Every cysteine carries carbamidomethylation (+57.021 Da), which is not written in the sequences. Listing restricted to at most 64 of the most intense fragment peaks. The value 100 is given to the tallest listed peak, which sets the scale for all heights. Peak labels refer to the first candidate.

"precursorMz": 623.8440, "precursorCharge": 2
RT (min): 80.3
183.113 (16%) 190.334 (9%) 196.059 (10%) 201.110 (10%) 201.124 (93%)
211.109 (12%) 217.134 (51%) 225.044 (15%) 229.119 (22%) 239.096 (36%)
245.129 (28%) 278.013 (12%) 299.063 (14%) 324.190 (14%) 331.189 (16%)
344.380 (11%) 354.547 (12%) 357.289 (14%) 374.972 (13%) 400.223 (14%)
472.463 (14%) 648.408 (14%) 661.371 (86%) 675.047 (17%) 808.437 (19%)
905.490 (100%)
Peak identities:
661.371  y5
331.189  y5^2
808.437  y6
905.490  y7
229.119  b2
400.223  y3-NH3
211.109  b2-H2O
324.190  b3-H2O
201.124  a2
217.134  int. PF-CO
245.129  int. PF
Candidates:
#1 EVLPFPFLRE (good)
Chemical formula: C61H91N13O15; Monoisotopic mass: 1245.6758 Da; Error: -1.9 ppm; Explained intensity: 68%; Backbone bonds with an ion: 4 of 9; Protein match: Lysine--tRNA ligase (MMYC01_200066, A0A150ASN7); Residues: 581-590; Taxon: Madurella mycetomatis; Observed mass: 1245.673 Da; Peptide ends: one end was not made by the enzyme

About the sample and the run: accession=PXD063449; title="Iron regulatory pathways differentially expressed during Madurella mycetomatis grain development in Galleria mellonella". Sampled organism(s): Madurella mycetomatis. Sample conditions: strain: MM55; material: mycelia; treatment: iron limitation; time: 7 days; medium: iron-deplete yeast nitrogen base with glucose and glutamine, pH 6.5; extract: SDS lysate, FASP tryptic digest. Cleaved with trypsin. Recorded with HCD fragmentation (instrument: Q Exactive).